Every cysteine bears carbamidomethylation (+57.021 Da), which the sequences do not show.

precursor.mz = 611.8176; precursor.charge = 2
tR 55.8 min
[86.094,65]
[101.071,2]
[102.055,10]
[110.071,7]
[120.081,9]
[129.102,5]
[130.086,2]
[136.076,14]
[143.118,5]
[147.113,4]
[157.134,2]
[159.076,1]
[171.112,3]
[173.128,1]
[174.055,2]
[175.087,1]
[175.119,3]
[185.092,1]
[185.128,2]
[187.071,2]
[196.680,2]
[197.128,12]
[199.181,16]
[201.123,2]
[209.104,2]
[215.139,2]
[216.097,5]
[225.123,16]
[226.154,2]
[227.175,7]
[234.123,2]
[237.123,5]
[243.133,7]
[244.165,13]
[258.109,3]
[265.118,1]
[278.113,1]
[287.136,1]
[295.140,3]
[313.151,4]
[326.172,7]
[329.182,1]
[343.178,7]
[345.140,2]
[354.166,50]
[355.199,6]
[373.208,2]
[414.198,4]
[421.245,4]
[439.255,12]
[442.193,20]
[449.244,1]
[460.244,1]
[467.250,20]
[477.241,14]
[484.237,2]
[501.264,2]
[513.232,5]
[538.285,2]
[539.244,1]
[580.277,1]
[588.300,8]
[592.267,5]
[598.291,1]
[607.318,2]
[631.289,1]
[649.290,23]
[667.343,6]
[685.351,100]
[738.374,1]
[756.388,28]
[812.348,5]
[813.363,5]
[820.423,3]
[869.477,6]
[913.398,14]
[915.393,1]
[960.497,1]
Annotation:
685.351 y6
86.094 immonium L/I
354.166 b3
756.388 y7
442.193 internal-PSQE
467.250 b4
225.123 b2
244.165 y2
439.255 a4
197.128 a2
102.055 immonium E
588.300 y5
343.178 y6++
243.133 internal-LE
326.172 a3
355.199 y3-H2O
667.343 y6-H2O
869.477 y8
129.102 y1-H2O
216.097 internal-SQ
313.151 internal-PSQ
147.113 y1
258.109 internal-QE
295.140 internal-PSQ-H2O
215.139 internal-LE-CO
345.140 internal-SQE
101.071 immonium Q
538.285 b5
185.128 internal-LA
501.264 y4
157.134 internal-LA-CO
373.208 y3
226.154 y2-H2O
130.086 y1-NH3
484.237 y4-NH3
185.092 internal-PS
738.374 y7-H2O
449.244 b4-H2O
539.244 internal-PSQEP
Likeliest peptide: [-17.0265]-QLELAPSQEPK - 0.99
Modifications: cyclisation to pyroglutamate on the N-terminus; Calculated mass: 1221.6241 Da; From protein: Polyketide synthase protein (SMACR_07685, A0A8S8ZY07); Protein positions: 1657-1667

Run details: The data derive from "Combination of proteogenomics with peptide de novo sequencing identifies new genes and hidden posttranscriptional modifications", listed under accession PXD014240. Material from Sordaria macrospora was analysed. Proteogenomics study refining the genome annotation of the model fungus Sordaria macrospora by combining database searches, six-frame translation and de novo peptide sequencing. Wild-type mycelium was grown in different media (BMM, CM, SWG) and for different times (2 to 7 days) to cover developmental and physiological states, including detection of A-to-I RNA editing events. Recorded for this sample: strain: R19027 (wild type); genotype: wild type; genome: PRJNA391581; material: mycelium; time: 7 days; medium: BMM liquid medium; method: trypsin digestion, pH 8. The enzyme used for digestion was trypsin.